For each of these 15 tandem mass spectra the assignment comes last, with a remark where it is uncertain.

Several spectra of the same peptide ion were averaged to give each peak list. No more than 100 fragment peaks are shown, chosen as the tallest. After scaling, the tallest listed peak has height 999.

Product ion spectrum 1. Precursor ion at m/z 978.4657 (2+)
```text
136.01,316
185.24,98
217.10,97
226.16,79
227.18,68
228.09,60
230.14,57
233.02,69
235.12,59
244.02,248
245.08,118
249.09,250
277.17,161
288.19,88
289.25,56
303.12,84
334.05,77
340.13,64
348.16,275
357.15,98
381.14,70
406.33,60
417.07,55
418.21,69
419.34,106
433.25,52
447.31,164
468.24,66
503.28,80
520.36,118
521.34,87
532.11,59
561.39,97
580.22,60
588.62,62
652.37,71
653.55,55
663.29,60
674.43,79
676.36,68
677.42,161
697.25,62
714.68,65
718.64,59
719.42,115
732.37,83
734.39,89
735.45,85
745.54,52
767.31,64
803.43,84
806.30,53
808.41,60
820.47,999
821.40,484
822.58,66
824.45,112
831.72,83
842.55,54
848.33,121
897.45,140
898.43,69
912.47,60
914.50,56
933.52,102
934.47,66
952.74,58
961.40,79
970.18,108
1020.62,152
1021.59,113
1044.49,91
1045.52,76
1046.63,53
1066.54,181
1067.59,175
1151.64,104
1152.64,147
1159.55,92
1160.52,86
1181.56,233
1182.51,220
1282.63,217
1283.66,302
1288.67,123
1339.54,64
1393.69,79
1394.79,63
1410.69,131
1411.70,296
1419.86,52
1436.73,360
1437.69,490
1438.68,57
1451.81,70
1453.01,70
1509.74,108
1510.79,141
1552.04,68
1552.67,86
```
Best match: YLQDPGMMSIPYADNLK 0.99
Matched peaks:
820.47	y(7)
821.40	y(7) M+1
1436.73	y(13)
249.09	a(2)
1282.63	y(11)
277.17	b(2)
1020.62	y(9)
520.36	b(4)
1021.59	y(9) M+1
1151.64	y(10)
933.52	y(8)
357.15	y(3)-NH3
803.43	y(7)-NH3
503.28	b(4)-NH3
674.43	b(6)
934.47	y(8) M+1

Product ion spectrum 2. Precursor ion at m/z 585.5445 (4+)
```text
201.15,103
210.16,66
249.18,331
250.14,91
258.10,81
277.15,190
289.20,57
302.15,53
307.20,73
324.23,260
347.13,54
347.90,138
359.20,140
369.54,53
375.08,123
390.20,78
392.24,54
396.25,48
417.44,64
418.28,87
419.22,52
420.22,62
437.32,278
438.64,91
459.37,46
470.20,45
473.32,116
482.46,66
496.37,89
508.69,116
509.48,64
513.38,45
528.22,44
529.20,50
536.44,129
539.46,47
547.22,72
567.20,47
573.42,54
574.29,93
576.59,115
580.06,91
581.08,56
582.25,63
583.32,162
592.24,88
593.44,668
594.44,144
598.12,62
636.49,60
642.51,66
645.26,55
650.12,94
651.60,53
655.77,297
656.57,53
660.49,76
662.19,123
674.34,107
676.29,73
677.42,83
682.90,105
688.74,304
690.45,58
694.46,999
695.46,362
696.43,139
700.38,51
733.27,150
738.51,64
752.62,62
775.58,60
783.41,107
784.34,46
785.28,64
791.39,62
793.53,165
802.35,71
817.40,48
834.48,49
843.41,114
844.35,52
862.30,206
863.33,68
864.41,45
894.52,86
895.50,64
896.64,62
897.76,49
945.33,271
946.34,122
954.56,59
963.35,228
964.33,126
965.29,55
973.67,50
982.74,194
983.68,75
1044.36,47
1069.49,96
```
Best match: YLVGDC(cam)QLAHITNASLSHPSR 0.99
Matched peaks:
249.18	a(2)
688.74	y(19)^3+
277.15	b(2)
583.32	y(5)
359.20	y(3)
783.41	y(7)
1069.49	y(10)
496.37	y(4)
592.24	y(11)^2+ or y(16)-H2O^3+
677.42	b(12)-H2O^2+
660.49	y(12)^2+
752.62	y(14)^2+
784.34	y(7) M+1

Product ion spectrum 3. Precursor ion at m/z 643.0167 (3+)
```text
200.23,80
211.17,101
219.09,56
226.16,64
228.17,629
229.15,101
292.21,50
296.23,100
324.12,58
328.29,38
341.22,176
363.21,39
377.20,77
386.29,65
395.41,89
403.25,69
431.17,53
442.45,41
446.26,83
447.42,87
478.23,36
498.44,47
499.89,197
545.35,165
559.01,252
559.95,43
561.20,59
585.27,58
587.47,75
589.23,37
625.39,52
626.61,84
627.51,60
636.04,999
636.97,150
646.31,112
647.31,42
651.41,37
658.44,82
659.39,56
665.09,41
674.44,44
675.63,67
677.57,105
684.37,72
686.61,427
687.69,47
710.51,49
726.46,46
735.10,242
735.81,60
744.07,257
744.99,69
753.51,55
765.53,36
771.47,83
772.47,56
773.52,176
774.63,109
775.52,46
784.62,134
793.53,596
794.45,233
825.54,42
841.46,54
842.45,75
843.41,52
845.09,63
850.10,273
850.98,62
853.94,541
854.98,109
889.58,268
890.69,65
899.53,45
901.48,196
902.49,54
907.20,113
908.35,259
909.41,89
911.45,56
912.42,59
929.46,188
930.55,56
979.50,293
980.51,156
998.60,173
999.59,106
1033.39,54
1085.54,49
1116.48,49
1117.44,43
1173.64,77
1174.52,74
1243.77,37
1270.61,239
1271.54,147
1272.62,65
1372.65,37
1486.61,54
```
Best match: no confident match

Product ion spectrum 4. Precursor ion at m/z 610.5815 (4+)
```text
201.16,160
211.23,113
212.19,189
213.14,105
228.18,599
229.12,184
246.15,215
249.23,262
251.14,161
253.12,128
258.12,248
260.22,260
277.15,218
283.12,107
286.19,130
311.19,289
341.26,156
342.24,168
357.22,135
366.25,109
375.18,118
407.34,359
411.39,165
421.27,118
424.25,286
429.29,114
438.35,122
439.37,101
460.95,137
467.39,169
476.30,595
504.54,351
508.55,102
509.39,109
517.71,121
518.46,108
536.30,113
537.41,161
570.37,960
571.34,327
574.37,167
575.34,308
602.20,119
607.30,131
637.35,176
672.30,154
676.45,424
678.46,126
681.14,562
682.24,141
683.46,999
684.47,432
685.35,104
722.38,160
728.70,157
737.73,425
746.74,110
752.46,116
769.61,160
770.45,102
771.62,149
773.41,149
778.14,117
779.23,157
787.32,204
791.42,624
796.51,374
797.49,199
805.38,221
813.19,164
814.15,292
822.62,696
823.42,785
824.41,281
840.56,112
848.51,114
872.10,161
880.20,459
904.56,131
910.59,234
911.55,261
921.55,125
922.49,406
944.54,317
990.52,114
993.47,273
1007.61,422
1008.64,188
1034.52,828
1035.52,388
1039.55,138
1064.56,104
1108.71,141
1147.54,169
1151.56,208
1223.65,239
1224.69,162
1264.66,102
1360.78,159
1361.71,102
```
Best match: TKTIRL(+6)N(deam)IPMLSAAMDTVTEAR 0.98
Matched peaks:
791.42	y(7)
228.18	y(2)-H2O
476.30	y(4)
737.73	y(20)^3+
676.45	y(6)
922.49	y(8)
575.34	y(5)
993.47	y(9)
246.15	y(2)
1151.56	y(11)
212.19	b(2)-H2O
773.41	y(7)-H2O
357.22	y(3)-H2O
375.18	y(3)
1064.56	y(10)
1264.66	y(12)

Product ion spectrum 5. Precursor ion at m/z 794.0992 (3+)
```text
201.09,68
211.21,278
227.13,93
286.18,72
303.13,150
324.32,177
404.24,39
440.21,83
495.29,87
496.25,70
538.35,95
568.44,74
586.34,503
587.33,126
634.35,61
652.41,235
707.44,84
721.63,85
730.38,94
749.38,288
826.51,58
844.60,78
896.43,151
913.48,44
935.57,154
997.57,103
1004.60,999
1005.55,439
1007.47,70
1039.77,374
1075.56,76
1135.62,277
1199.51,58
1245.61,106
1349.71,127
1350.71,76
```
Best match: SNTPIL(+6)VDGKDVMPEVNAVL(+6)EK 0.60; something else 0.40
Matched peaks:
1004.60	y(9)
1005.55	y(9) M+1
1039.77	y(19)^2+
1135.62	y(10)
303.13	b(3)
1349.71	y(12)
1245.61	b(12)
730.38	y(13)-H2O^2+
495.29	b(5)-H2O
1350.71	y(12) M+1
568.44	y(10)^2+
286.18	b(3)-NH3

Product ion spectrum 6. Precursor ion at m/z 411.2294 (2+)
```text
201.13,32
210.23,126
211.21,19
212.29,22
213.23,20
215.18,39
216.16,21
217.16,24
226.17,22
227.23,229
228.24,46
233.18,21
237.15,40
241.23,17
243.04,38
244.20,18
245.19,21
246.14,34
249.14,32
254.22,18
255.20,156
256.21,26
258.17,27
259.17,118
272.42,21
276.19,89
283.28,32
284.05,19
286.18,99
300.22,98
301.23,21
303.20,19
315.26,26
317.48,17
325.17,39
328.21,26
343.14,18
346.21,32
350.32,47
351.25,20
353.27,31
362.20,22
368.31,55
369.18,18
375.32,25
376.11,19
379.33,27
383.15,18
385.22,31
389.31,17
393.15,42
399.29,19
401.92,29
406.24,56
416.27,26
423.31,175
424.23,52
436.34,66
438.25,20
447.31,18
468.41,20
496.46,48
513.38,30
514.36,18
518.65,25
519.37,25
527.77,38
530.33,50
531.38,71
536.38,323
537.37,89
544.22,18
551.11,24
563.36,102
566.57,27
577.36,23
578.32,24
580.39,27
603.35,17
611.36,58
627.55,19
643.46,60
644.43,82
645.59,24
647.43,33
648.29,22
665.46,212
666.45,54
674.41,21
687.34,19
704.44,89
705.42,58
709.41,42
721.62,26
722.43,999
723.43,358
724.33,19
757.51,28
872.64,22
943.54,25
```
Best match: VGELFTR 0.99
Matched peaks:
722.43	y(6)
723.43	y(6) M+1
536.38	y(4)
665.46	y(5)
423.31	y(3)
259.17	y(2)-NH3
286.18	b(3)
704.44	y(6)-H2O
537.37	y(4) M+1
276.19	y(2)
406.24	y(3)-NH3
666.45	y(5) M+1
424.23	y(3) M+1
519.37	y(4)-NH3
399.29	b(4)

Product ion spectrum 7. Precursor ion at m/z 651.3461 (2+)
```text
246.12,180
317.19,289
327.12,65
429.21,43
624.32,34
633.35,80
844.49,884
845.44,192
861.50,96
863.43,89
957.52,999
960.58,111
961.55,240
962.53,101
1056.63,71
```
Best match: STGVLTGPDWLR 0.90
Matched peaks:
957.52	y(8)
844.49	y(7)
317.19	a(4)
845.44	y(7) M+1
246.12	b(3)
1056.63	y(9)
327.12	b(4)-H2O

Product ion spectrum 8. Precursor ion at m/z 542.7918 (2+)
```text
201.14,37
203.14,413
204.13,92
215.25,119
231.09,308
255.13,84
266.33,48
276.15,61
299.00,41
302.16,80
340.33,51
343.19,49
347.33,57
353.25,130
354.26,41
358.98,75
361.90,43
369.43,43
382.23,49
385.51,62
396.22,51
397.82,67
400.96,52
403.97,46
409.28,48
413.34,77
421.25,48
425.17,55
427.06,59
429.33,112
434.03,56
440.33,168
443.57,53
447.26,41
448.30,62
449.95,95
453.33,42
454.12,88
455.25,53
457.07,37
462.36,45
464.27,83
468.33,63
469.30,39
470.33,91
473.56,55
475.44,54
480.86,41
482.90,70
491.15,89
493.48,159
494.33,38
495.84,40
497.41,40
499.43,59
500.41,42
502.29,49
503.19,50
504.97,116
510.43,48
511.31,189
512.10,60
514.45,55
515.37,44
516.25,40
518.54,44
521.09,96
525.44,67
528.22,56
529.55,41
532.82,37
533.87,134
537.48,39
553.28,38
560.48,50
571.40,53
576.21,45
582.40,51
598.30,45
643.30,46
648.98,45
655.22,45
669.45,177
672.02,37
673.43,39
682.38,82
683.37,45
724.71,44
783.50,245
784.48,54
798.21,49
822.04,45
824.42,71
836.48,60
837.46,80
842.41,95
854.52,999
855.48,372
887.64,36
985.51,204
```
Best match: VMANSAASSL(+6)K 0.99
Matched peaks:
854.52	y(9)
203.14	a(2)
855.48	y(9) M+1
231.09	b(2)
783.50	y(8)
985.51	y(10)
511.31	y(5)
669.45	y(7)
440.33	y(4)
493.48	y(10)^2+
533.87	precursor-H2O^2+
353.25	y(3)
302.16	b(3)
837.46	y(9)-NH3
836.48	y(9)-H2O
784.48	y(8) M+1
582.40	y(6)
503.19	b(5)
266.33	y(2)
354.26	y(3) M+1

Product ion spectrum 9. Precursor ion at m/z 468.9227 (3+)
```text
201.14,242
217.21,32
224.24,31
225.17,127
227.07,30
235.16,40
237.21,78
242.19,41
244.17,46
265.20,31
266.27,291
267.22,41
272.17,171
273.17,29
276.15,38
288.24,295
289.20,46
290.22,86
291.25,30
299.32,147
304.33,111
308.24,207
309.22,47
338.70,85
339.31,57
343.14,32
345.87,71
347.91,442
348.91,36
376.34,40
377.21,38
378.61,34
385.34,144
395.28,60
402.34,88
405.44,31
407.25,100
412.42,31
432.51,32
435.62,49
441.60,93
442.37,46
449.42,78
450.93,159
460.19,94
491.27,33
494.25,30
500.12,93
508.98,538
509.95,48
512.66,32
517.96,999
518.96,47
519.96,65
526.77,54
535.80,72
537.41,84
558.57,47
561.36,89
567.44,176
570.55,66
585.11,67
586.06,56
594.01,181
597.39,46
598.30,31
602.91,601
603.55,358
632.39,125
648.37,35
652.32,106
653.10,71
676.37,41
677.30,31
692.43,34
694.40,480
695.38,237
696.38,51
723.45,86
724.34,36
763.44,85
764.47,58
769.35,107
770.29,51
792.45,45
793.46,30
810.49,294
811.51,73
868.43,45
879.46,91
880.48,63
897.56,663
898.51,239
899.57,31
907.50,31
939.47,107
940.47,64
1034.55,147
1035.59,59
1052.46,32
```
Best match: TVAVHSSADRDL(+6)K 0.99
Matched peaks:
517.96	y(9)^2+
897.56	y(8)
602.91	y(11)^2+
508.98	y(9)-H2O^2+
810.49	y(7)
266.27	y(2)
201.14	b(2)
898.51	y(8) M+1
594.01	y(11)-H2O^2+
567.44	y(10)^2+
272.17	b(3)
1034.55	y(9)
652.32	y(5) or y(12)^2+
879.46	y(8)-H2O
561.36	b(11)-H2O^2+
402.34	y(11)^3+
723.45	y(6)
537.41	y(4)
811.51	y(7) M+1
1035.59	y(9) M+1
244.17	a(3)
868.43	b(9)
724.34	y(6) M+1

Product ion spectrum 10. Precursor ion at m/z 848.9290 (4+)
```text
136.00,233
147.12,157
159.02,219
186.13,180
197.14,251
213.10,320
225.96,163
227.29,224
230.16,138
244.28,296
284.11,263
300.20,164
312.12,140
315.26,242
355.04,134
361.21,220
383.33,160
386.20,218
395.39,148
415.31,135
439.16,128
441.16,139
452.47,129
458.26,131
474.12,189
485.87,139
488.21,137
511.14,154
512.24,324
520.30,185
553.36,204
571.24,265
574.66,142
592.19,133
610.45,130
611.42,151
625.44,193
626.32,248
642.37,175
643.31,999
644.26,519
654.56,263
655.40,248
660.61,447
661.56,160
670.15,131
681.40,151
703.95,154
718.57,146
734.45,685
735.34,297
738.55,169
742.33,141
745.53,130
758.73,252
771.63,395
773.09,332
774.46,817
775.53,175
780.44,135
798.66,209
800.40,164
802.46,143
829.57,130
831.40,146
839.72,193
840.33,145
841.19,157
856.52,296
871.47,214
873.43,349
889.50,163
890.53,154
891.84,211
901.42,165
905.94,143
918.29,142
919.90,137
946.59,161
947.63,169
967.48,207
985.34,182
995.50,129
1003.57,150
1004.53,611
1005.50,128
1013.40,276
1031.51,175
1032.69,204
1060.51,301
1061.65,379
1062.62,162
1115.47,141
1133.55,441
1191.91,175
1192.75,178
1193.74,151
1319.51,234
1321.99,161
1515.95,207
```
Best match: WTSTAIITQPDVGQIAGYNNAMNVIYGQAAPK 0.90
Matched peaks:
734.45	y(7)
1060.51	y(10)
735.34	y(7) M+1
244.28	y(2)
571.24	y(6)
315.26	y(3)
136.00	imm(Y)
159.02	imm(W)
386.20	y(4)
553.36	y(6)-H2O
642.37	b(6)-H2O
946.59	y(9)
147.12	y(1)
458.26	b(4)-H2O

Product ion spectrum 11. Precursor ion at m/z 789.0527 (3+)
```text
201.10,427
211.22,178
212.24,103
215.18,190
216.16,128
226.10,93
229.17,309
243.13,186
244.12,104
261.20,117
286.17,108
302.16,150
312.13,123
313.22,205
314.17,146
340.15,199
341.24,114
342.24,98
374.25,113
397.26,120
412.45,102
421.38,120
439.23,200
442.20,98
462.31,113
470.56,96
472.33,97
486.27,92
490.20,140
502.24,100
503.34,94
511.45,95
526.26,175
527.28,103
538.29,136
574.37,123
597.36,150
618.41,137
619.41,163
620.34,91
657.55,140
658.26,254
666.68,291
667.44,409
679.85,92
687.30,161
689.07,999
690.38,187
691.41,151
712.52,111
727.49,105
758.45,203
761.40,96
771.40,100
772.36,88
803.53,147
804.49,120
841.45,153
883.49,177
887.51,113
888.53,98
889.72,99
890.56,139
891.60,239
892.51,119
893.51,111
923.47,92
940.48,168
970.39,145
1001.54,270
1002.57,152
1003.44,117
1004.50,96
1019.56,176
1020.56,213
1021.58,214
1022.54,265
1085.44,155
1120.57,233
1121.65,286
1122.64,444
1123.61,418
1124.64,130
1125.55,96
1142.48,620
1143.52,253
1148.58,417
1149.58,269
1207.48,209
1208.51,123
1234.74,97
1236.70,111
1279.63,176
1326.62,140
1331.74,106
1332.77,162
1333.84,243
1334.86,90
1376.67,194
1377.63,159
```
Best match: WDLSPQNVVAIGDSGNDAEML(+6)K 0.99
Matched peaks:
1142.48	y(11)
1022.54	b(9)-NH3
1143.52	y(11) M+1
883.49	y(8)
526.26	y(4)
940.48	b(8)
1085.44	y(10)
841.45	b(7)
302.16	b(2)
597.36	y(5)
970.39	y(9)
1326.62	y(13)
397.26	y(3)
712.52	y(6)
727.49	b(6)
502.24	b(4)
923.47	b(8)-NH3 or y(18)-H2O^2+

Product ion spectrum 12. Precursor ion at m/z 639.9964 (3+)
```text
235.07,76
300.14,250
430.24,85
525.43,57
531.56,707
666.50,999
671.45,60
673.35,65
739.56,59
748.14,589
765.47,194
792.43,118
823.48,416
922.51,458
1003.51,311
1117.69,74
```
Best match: YYPYGSALTHVIGYVSK 0.90
Matched peaks:
666.50	y(6) or y(13)^2+
531.56	y(15)^3+
748.14	y(14)^2+
1003.51	y(9)
765.47	y(7)
525.43	y(15)-H2O^3+

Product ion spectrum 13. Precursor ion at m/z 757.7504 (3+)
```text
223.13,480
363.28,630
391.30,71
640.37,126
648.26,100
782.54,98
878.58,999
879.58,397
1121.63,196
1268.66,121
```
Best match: SYPITIASGLFNEPASFLPL(+6)K 0.90
Matched peaks:
878.58	y(8)
363.28	y(3)
223.13	a(2)
879.58	y(8) M+1
1121.63	y(10)
1268.66	y(11)
391.30	y(7)^2+

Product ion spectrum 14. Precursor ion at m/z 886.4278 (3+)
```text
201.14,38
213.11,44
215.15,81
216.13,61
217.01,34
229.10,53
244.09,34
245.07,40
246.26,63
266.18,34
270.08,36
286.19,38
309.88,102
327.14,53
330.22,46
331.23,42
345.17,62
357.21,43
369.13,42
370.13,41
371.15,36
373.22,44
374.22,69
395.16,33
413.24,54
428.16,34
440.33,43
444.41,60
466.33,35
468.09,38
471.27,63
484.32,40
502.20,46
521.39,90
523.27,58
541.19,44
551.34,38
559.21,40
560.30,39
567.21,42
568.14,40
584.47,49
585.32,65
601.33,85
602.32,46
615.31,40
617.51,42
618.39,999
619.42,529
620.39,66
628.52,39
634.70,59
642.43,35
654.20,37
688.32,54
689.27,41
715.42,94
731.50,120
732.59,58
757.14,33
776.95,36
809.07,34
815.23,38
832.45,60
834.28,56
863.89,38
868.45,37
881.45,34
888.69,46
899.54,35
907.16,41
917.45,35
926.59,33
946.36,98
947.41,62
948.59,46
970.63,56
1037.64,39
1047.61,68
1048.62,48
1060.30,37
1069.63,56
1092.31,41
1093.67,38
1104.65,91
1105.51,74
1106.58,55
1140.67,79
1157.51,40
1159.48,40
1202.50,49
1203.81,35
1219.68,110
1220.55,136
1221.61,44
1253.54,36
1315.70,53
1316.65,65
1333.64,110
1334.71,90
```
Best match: TLDGATFSSETTLNN(deam)GTNTIPFQAR 0.65; TLDGATFSSETTLNNGTN(deam)TIPFQAR 0.30
The fragments leave the site open.
Matched peaks (top candidate):
618.39	y(5)
619.42	y(5) M+1
731.50	y(6)
1333.64	y(12)
1219.68	y(11)
309.88	y(5)^2+
946.36	y(8)
1104.65	y(10)
1334.71	y(12) M+1
521.39	y(4)
601.33	y(5)-NH3
215.15	b(2)
1105.51	y(10) M+1
374.22	y(3)
1047.61	y(9)
246.26	y(2)
947.41	y(8) M+1
832.45	y(7)
732.59	y(6) M+1
1048.62	y(9) M+1
330.22	b(3)

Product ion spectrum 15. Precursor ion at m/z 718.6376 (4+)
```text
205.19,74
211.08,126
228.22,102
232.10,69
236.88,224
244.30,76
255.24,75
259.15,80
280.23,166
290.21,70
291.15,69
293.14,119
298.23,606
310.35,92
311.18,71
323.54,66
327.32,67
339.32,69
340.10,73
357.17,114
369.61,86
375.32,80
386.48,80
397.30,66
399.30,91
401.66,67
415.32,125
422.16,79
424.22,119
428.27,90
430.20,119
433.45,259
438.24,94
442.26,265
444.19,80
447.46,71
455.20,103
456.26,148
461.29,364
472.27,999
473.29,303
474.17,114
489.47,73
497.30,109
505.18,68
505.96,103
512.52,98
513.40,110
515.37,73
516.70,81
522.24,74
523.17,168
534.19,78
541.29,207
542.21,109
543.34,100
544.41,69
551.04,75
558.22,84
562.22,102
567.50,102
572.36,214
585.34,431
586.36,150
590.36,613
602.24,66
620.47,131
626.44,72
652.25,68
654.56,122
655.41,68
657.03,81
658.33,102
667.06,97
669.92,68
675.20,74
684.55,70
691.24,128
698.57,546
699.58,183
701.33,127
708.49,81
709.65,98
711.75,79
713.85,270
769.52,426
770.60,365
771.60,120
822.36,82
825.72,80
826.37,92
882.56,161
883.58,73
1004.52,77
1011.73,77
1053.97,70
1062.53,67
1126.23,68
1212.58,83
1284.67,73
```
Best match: SGSPLVIGLGM(ox)GENFIASDQLALLPVTR 0.90
Matched peaks:
472.27	y(4)
698.57	y(6)
585.34	y(5)
769.52	y(7)
473.29	y(4) M+1
442.26	b(5)
236.88	y(4)^2+
541.29	b(6)
699.58	y(6) M+1
882.56	y(8)
586.36	y(5) M+1
424.22	b(5)-H2O
293.14	y(5)^2+
1212.58	y(11)
375.32	y(3)
259.15	y(2)-NH3
883.58	y(8) M+1
232.10	b(3)

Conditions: The sample is from Escherichia coli. Dissociation method: HCD. Expect fragment mass errors of up to 0.5 m/z.